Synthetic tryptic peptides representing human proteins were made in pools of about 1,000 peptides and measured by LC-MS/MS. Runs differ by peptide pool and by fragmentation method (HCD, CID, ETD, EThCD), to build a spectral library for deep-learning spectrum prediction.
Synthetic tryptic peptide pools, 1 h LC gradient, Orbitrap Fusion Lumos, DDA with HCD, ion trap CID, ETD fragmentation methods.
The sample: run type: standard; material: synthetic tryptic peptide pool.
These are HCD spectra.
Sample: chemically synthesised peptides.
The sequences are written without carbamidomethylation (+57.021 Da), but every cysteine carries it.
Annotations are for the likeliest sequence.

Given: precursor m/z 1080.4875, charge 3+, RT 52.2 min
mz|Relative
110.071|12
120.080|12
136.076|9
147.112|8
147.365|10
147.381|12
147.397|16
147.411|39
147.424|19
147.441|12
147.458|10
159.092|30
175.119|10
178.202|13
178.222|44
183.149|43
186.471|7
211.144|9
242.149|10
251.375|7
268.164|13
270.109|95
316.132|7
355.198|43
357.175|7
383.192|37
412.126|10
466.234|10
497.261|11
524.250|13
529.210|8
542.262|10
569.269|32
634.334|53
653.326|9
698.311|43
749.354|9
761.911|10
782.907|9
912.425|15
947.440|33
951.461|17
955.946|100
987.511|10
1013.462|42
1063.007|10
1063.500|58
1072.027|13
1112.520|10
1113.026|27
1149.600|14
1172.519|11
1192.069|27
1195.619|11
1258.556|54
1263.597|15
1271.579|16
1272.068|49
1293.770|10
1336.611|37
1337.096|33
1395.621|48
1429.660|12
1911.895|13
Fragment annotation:
ion	m/z
y1	175.119
y5	634.334
y6	749.354
y7	912.425
y10	1258.556
y11	1395.621
y16²⁺	955.946
y17²⁺	1013.462
y18²⁺	1063.007
y19²⁺	1112.520
y22²⁺	1271.579
b3	270.109
b4	383.192
b5	569.269
b6	698.311
y16-NH3²⁺	947.440
a4	355.198
int(PL-CO)	183.149
int(PL)	211.144
int(GPL)	268.164
int(WE)	316.132
immonium H	110.071
immonium F	120.080
immonium Y	136.076
immonium W	159.092
y19²⁺+i	1113.026
ID: DGPLWECGTVVDPTAFVHSCVYDLCSVR (0.99)
PTMs: only the fixed ones
Chemical formula: C141H211N37O45S3
Error: -3.6 ppm
Intensity explained: 56%
Cleavages seen: 14 of 27
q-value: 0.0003
Observed mass: 3238.441 Da
Cleavage: one end was not made by the enzyme
Order taken from the database: D1-P3, C7-T9, P13-V17, S19-V21, L24-V27